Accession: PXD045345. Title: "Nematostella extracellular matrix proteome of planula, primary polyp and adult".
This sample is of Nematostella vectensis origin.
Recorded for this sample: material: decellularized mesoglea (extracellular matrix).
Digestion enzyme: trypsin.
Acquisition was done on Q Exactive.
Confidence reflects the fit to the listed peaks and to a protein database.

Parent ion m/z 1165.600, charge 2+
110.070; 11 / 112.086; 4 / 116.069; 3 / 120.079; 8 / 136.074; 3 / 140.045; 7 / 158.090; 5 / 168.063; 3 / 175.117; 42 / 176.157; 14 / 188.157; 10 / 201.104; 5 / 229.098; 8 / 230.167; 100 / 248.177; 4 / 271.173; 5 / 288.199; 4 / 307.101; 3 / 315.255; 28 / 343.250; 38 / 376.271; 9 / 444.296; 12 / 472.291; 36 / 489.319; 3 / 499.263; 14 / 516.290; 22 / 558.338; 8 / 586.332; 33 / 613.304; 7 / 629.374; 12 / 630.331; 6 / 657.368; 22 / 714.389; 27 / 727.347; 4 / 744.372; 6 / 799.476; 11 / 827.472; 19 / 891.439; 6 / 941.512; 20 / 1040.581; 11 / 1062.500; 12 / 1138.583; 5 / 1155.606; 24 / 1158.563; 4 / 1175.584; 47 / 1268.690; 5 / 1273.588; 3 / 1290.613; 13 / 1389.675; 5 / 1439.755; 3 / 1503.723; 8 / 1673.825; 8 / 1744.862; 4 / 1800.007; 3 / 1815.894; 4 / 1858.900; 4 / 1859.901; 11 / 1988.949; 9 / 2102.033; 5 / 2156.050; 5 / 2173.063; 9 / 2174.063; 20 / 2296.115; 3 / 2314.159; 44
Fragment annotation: 112.09 Imm-R-NH3; 120.08 Imm-F; 158.09 y1-NH3; 175.12 y1; 201.10 int PM-CO; 229.10 int PM; 230.17 intact tag; 271.17 y2-NH3; 288.20 y2; 315.26 a1; 343.25 b1; 444.30 a2; 472.29 b2; 499.26 y4-NH3; 516.29 y4; 558.34 a3; 586.33 b3; 613.30 y5-NH3; 629.37 a4; 630.33 y5; 657.37 b4; 714.39 b5; 727.35 y6-NH3; 744.37 y6; 799.48 a6; 827.47 b6; 891.44 y7; 941.51 b7; 1040.58 b8; 1062.50 y9; 1138.58 b9-NH3; 1155.61 b9; 1158.56 y10-NH3; 1175.58 y10; 1268.69 b10; 1273.59 y11-NH3; 1290.61 y11; 1389.68 y12; 1439.76 b12; 1503.72 y13; 1673.83 y15; 1744.86 y16; 1858.90 y17
Proposed peptide: (tmt)-LENAGLNVDLGNFNNPMIR
Confidence: 0.99
Competing matches: none
Modifications: a TMT 6/10/11-plex tag on the N-terminus; Theoretical neutral mass: 2329.2052 Da; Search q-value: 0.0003; Protein match: Translocating chain-associated membrane protein (NEMVEDRAFT_v1g186830, A7S840); Protein positions: 279-297; Organism: Nematostella vectensis; Order not fixed by the main ion series: G11-N12, P16-M17